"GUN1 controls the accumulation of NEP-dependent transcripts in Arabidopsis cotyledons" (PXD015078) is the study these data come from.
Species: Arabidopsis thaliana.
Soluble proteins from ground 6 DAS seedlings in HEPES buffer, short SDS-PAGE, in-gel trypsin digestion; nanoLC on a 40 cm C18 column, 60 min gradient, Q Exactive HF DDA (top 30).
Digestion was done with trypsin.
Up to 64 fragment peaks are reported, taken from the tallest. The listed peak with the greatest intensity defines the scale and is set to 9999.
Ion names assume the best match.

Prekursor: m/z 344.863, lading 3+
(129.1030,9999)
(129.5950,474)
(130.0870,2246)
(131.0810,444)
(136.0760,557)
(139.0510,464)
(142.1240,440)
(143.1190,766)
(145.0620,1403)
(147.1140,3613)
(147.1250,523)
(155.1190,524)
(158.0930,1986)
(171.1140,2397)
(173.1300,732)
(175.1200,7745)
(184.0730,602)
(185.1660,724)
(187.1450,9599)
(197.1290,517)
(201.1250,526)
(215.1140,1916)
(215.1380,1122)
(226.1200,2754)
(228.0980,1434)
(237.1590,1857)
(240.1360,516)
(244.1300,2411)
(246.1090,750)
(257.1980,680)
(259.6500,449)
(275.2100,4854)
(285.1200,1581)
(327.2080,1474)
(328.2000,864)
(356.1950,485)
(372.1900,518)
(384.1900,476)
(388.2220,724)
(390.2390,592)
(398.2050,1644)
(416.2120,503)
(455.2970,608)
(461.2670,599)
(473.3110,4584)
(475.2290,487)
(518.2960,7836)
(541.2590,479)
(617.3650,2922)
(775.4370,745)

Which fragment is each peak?
129.1030 [y1-H2O] | 129.5950 [y2-NH3++] | 130.0870 [y1-NH3] | 143.1190 [a2] | 147.1140 [y1] | 171.1140 [b2] | 228.0980 [int. SGT-H2O] | 240.1360 [b3-H2O] | 246.1090 [int. SGT] | 257.1980 [y2-H2O] | 259.6500 [y5++] | 275.2100 [y2] | 372.1900 [int. GADK] | 388.2220 [y8++] | 390.2390 [y3] | 398.2050 [b5-H2O] | 416.2120 [b5] | 518.2960 [y5] | 617.3650 [y6] | 775.4370 [y8]

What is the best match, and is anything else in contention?
LGSGTVGADKK
ID confidence: 0.99
Lower-ranked matches: none